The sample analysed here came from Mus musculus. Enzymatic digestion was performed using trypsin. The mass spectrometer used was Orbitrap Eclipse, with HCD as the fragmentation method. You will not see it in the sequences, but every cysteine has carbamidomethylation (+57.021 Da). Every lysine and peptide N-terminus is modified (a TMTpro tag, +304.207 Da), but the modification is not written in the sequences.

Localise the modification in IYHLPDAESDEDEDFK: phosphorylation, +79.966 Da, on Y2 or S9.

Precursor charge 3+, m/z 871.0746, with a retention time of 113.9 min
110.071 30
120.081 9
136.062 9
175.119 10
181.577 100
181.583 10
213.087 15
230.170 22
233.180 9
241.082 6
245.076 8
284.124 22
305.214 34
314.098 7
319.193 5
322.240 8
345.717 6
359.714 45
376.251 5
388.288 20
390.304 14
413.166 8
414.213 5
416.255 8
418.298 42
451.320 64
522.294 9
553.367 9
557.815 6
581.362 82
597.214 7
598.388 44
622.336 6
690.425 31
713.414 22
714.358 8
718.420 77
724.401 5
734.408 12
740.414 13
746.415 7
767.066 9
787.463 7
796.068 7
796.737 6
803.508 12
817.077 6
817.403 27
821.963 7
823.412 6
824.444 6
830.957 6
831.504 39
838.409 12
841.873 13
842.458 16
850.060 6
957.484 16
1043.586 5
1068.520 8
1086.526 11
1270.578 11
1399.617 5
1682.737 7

Ion evidence (b3(2+) at 359.714, b3 at 718.420 and b4 at 831.504) fits S9, not Y2. The answer is S9, corresponding to IYHLPDAES[Phospho]DEDEDFK.

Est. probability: 99%
Fragment ions:
mz,ion
110.071,imm H
120.081,imm F
213.087,internal-PD
245.076,internal-DE
284.124,internal-PDA
305.214,tag ion
359.714,b3(2+)
390.304,a1
413.166,internal-PDAE
414.213,internal-YHL
416.255,b4(2+)
418.298,b1
451.320,y1
522.294,b6(2+)
553.367,a2
557.815,b7(2+)
581.362,b2
598.388,y2
622.336,b8(2+)
690.425,a3
713.414,y3
714.358,b10-98(2+)
718.420,b3
803.508,a4
824.444,y4-18
831.504,b4
838.409,parent-98(3+)
841.873,y12-98(2+)
842.458,y4
957.484,y5
1043.586,b6
1068.520,y6-18
1086.526,y6
1270.578,y8-98
1399.617,y9-98
1682.737,y12-98